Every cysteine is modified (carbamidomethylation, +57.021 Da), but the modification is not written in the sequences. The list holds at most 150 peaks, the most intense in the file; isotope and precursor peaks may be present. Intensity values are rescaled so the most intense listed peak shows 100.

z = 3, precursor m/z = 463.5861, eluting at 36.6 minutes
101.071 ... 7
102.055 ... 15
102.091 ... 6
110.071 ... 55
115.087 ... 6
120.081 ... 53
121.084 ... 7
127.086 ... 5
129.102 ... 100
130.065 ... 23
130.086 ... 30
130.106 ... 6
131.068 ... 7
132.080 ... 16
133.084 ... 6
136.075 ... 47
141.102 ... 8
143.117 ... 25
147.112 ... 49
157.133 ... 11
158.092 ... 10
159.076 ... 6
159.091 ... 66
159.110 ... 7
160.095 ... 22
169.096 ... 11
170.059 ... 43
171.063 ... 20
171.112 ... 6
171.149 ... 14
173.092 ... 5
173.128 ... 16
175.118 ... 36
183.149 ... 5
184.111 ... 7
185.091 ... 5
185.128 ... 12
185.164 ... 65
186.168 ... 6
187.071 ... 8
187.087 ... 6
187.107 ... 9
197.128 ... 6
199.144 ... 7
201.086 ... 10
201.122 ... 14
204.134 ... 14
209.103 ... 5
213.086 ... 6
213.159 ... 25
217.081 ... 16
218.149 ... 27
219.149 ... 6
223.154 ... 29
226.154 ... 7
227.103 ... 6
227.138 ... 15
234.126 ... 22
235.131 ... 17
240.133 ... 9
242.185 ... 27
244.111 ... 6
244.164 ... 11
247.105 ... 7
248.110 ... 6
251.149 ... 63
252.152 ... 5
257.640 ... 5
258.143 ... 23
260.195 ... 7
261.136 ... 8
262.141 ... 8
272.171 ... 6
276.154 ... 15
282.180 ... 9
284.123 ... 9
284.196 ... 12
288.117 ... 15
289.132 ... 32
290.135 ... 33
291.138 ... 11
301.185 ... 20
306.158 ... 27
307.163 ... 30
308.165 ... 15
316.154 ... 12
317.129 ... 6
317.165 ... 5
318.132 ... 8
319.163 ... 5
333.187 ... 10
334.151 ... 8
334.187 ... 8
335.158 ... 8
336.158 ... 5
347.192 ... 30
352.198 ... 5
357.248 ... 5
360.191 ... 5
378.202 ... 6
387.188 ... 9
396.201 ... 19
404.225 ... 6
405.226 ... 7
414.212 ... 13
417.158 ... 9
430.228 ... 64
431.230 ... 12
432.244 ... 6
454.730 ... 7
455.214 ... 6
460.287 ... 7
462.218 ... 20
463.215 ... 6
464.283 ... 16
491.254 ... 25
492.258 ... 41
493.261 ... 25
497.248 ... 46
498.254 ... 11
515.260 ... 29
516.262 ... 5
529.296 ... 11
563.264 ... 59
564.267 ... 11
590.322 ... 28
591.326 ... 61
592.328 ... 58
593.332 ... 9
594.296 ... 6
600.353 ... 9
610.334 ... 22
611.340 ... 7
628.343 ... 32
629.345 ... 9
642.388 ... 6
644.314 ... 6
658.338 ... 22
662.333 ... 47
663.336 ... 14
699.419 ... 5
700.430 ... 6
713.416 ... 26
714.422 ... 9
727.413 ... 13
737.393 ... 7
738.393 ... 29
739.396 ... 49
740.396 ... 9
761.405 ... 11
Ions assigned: immonium E = 102.055; immonium H = 110.071; y1-H2O = 129.102; y1-NH3 = 130.086; y1-H2O 13C = 130.106; immonium Y = 136.075; y1 = 147.112; a2 = 223.154; b2 = 251.149; b2 13C = 252.152; y2-H2O = 258.143; y2 = 276.154; TDA internal = 288.117; y3 = 347.192; LYT-H2O internal = 360.191; LYT internal = 378.202; VTDA internal = 387.188; b3-H2O = 396.201; b3 = 414.212; TDAE internal = 417.158; b4-H2O = 497.248; b4-H2O 13C = 498.254; b4 = 515.260; b4 13C = 516.262; y5 = 563.264; y5 13C = 564.267; b5-H2O = 610.334; b5-H2O 13C = 611.340; b5 = 628.343; b5 13C = 629.345; y6 = 662.333; y6 13C = 663.336; a6 = 699.419; b6 = 727.413; y7 = 761.405
Putative peptide: HLYTLVVTDAEK (confidence 99%)
Precursor error: +1.3 ppm; Bond coverage: 9 of 11; Precursor neutral mass: 1387.736 Da
Probable second peptide in the scan: WFVSAGTR/2 at m/z 462.24, with y1 = 175.118; y3 = 333.187; y4 = 404.225; y5 = 491.254; y6 = 590.322; y7 = 737.393

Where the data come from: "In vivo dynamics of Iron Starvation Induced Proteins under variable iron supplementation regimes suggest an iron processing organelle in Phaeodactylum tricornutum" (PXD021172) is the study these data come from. The sample was sourced from Phaeodactylum tricornutum. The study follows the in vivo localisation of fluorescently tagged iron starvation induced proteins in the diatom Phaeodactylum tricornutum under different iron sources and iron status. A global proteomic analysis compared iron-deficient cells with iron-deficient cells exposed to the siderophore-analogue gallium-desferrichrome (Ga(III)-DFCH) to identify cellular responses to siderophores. Sample conditions: material: cells. Digestion was done with trypsin. Run on Q Exactive Plus.